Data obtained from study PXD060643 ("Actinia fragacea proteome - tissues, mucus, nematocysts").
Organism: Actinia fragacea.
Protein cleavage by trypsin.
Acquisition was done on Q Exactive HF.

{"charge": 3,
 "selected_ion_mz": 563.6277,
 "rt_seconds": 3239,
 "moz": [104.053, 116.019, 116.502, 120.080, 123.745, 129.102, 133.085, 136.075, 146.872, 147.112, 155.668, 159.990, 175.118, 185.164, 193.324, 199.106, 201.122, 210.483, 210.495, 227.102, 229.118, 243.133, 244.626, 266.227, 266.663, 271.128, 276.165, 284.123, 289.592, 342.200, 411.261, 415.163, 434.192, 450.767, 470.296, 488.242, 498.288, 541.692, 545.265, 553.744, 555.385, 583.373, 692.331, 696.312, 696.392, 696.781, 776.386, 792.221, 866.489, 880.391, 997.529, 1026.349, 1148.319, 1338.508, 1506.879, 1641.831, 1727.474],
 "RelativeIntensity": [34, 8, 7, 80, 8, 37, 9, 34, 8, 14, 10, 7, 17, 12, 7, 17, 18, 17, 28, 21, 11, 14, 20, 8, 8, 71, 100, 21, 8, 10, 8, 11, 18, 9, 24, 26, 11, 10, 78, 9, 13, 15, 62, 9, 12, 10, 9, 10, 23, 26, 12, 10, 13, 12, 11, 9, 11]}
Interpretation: IKDLIPEGMFGPDTR
Chance of being right: 0.98
Mods: none
Theoretical neutral mass: 1687.8603 Da
Matched intensity: 57%
Backbone bonds with an ion: 9 of 14
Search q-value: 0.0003
Order not fixed by the main ion series: I1-L4, P6-E7, P12-D13
Annotated peaks: immonium M 104.053; immonium F 120.080; y_1 175.118; int. PE-CO 199.106; int. DL-CO 201.122; int. PE 227.102; int. DL 229.118; y_4++ 244.626; y_2 276.165; int. PEG 284.123; int. DLI 342.200; int. PEGM 415.163; b_4 470.296; y_4 488.242; y_5 545.265; y_10++ 553.744; a_5 555.385; b_5 583.373; y_6 692.331; b_8 866.489; y_8 880.391; b_9 997.529